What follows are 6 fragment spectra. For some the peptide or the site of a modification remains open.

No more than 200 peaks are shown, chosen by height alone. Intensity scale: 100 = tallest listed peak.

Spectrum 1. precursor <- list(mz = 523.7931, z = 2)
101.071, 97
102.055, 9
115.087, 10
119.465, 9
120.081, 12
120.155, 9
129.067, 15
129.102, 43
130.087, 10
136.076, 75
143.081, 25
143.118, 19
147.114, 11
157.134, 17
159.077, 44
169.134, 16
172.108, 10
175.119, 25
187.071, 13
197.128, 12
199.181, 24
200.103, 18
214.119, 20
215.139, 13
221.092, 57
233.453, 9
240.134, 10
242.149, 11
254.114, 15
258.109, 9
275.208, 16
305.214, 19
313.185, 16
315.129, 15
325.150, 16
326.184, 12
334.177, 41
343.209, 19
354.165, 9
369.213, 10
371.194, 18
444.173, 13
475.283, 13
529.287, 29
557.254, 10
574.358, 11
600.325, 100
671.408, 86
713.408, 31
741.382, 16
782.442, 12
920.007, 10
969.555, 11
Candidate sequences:
1) YGLIAWPAR (99%)
Species: Cupriavidus necator
Interpreted peaks: 600.325 y5+ | 136.076 imm Y | 221.092 b2+ | 334.177 b3+ | 713.408 y6+ | 529.287 y4+ | 175.119 y1+ | 343.209 y3+ | 326.184 y3-NH3+

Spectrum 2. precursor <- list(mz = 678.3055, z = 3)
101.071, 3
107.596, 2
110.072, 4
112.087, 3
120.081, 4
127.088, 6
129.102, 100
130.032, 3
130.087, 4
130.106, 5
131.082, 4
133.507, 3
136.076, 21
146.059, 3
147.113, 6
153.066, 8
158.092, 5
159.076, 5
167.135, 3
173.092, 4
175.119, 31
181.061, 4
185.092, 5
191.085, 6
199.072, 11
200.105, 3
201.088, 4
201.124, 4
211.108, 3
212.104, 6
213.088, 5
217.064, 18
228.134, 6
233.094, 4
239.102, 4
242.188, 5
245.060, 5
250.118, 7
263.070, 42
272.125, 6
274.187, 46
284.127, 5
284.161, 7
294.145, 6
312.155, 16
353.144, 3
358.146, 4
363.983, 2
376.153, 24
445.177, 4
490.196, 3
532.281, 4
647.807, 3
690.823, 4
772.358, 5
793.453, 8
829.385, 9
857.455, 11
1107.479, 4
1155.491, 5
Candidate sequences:
1) M(+15.99)DLNYSASDNAFREEVR (90%)
Species: Cupriavidus necator
Interpreted peaks: 274.187 y2+ | 263.070 b2+ | 175.119 y1+ | 376.153 b3+ | 136.076 imm Y | 312.155 b3-CH4SO+ | 199.072 b2-CH4SO+ | 829.385 y14++ | 158.092 y1-NH3+ | 245.060 b2-H2O+ | 772.358 y13++ | 120.081 imm F | 358.146 b3-H2O+ | 690.823 y12++ | 490.196 b4+ | 112.087 imm R-NH3

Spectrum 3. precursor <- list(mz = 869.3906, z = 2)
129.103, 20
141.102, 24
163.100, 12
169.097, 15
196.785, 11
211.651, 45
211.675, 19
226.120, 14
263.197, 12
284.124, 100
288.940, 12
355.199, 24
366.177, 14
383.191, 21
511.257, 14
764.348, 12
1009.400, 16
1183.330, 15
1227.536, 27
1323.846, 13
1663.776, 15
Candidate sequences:
1) GAPADVFASADQEAM(+15.99)NK (60%)
2) other (40%)
Interpreted peaks: 1227.536 y11+ | 129.103 y1-H2O+ | 511.257 b6+ | 226.120 b3+

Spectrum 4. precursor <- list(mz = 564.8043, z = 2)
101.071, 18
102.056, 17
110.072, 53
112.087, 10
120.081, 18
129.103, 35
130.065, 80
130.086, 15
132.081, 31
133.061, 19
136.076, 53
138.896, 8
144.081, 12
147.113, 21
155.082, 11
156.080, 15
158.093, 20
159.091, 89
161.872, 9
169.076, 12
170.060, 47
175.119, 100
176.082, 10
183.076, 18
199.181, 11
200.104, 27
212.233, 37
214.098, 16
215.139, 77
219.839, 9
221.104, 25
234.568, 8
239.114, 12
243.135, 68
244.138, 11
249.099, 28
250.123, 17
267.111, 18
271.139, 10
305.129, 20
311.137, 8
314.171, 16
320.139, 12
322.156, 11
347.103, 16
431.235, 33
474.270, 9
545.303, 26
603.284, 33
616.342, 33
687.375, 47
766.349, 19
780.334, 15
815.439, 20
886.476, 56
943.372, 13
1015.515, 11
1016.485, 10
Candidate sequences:
1) LEAQAAALADR (99%)
Interpreted peaks: 175.119 y1+ | 215.139 a2+ | 243.135 b2+ | 886.476 y9+ | 687.375 y7+ | 616.342 y6+ | 545.303 y5+ | 815.439 y8+ | 158.093 y1-NH3+ | 101.071 imm Q | 102.056 imm E | 314.171 b3+ | 1015.515 y10+ | 244.138 b2+ M+1 | 271.139 AQA internal | 112.087 imm R-NH3 | 474.270 y4+

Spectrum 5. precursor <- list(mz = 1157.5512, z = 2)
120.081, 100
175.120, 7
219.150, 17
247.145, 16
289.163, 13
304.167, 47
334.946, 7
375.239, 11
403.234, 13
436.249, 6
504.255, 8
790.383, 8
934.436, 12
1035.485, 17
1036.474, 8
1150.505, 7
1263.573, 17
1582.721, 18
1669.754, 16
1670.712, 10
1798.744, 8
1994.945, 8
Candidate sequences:
1) GVFVLESGFDLDTGSNATSQGGR (99%)
Species: Cupriavidus necator
Interpreted peaks: 120.081 imm F | 304.167 b3+ | 1582.721 y16+ | 219.150 VF-CO internal | 1035.485 y11+ | 247.145 VF internal | 1669.754 y17+ | 403.234 b4+ | 289.163 y3+ | 934.436 y10+ | 375.239 a4+ | 504.255 y5+ | 790.383 y8+ | 175.120 y1+ | 1150.505 y12+

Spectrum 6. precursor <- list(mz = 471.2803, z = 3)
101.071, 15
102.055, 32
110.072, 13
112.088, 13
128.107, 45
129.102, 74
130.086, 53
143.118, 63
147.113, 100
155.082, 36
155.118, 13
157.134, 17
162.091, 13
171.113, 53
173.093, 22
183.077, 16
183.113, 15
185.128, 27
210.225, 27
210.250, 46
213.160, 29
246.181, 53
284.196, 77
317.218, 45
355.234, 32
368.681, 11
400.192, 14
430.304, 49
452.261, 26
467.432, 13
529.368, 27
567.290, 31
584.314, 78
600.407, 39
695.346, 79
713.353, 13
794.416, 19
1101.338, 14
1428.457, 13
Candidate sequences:
1) EALRDQVAVLAVK (99%)
Species: Cupriavidus necator
Interpreted peaks: 147.113 y1+ | 695.346 b6-H2O+ | 284.196 AVL internal | 129.102 y1-H2O+ | 143.118 VA-CO internal | 130.086 y1-NH3+ | 246.181 y2+ | 171.113 VA internal | 430.304 y4+ | 317.218 y3+ | 600.407 y6+ | 355.234 AVLA internal | 102.055 a1+ | 567.290 b5-H2O+ | 213.160 VL internal | 185.128 AL internal | 529.368 y5+ | 452.261 b4-H2O+ | 173.093 a2+ | 794.416 b7-H2O+ | 157.134 AL-CO internal | 183.077 b2-H2O+ | 101.071 imm Q | 400.192 RDQ internal | 713.353 b6+ | 112.088 imm R-NH3

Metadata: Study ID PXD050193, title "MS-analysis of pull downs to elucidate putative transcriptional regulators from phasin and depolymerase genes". Material from Cupriavidus necator H16 was analysed. Protease for the digest: trypsin. MS/MS acquired on Q Exactive HF. Fragment m/z values are singly charged equivalents where a charge could be assigned, and as recorded otherwise.